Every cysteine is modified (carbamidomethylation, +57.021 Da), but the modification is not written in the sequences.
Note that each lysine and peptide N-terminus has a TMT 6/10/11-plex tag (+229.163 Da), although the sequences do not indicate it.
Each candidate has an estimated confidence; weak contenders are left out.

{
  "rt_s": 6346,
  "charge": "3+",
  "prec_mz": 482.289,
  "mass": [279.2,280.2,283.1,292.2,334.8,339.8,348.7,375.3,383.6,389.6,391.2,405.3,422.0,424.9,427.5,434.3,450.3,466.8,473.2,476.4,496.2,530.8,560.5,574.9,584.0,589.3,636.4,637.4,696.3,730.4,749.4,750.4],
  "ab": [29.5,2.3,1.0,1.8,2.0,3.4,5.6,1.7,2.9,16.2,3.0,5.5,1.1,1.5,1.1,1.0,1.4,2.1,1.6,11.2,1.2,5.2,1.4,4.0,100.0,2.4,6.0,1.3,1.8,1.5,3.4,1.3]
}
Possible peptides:
1. EHSLIKPY | secure, 99%
PTMs: only the fixed ones; Monoisotopic mass: 1443.8491 Da; Bonds covered: 3 of 7; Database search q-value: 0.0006; Protein match: Lman2 protein (Lman2, B0BNG3); Observed mass: 1443.845 Da; Residues whose order the peaks leave open: E1-L4, P7-Y8
Peak assignments:
ion	m/z
b6(2+)	584.0
y2	279.2
b6(3+)	389.6
p-H2O(3+)	476.4
y3	636.4
b4(2+)	348.7
b5(2+)	405.3
b6-H2O(2+)	574.9
b4-H2O(2+)	339.8
y4	749.4
y3 13C	637.4
y4 13C	750.4

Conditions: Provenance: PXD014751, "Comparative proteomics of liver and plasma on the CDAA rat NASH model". The sample material stems from Rattus norvegicus. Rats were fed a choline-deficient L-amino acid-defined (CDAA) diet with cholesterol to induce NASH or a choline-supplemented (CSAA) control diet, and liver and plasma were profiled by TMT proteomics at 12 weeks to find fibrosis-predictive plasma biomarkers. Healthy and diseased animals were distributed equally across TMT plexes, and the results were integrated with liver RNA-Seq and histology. enzyme=trypsin. Run on Orbitrap Fusion Lumos, fragmented with CID. Low-resolution MS/MS; allow 0.5 m/z on fragment masses.